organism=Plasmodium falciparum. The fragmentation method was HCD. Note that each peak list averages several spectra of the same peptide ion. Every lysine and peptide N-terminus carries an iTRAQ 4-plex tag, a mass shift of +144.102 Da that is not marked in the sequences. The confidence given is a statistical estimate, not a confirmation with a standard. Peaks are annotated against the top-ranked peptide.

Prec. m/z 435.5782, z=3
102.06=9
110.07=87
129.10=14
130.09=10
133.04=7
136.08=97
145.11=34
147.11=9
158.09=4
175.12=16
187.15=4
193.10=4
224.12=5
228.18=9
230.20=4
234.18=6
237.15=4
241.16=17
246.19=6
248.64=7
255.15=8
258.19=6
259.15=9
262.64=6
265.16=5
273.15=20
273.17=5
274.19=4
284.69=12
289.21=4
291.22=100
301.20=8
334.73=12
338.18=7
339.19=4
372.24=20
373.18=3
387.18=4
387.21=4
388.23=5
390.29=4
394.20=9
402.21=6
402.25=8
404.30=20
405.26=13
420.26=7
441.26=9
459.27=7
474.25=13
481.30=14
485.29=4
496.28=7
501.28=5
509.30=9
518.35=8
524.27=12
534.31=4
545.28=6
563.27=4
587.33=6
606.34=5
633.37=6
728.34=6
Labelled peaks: 110.07 (imm H), 136.08 (imm Y), 145.11 (intact tag), 230.20 (a(1)), 255.15 (b(3)++), 258.19 (b(1)), 274.19 (y(1)-NH3), 291.22 (y(1)), 372.24 (b(2)), 394.20 (b(5)++), 404.30 (y(2)), 481.30 (a(3)), 509.30 (b(3)), 518.35 (y(3)), 524.27 (y(7)++), 633.37 (y(4))
Call: INHYDNIK, high, 99%
Molecular formula: C53[13C]6H93N15[15N]2O16
Matched intensity: 55%
Source protein: GRIP and coiled-coil domain-containing protein (PF3D7_0305200, O97237)
Protein's organism: Plasmodium falciparum
Residues whose order the peaks leave open: none